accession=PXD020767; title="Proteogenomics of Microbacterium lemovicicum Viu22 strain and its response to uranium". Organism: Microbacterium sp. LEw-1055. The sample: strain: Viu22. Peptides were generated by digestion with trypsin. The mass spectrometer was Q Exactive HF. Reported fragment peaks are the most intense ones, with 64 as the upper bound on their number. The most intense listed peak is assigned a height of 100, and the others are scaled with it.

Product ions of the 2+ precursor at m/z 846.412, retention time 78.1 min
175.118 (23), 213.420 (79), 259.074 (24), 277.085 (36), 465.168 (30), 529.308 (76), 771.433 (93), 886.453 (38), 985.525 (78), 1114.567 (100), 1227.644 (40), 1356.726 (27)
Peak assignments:
175.118 → y1
529.308 → y5
771.433 → y7
886.453 → y8
985.525 → y9
1114.567 → y10
1227.644 → y11
1356.726 → y12
465.168 → b4
259.074 → int(M[+15.9949]E-H2O)
277.085 → int(M[+15.9949]E)
Shortlist:
1. TSM[+15.9949]ELEVDEIGPSLR | near certain
Calculated monoisotopic mass: 1690.8084 Da | Matched intensity: 88% | Backbone bonds with an ion: 8 of 14 | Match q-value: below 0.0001 | Precursor neutral mass: 1690.809 Da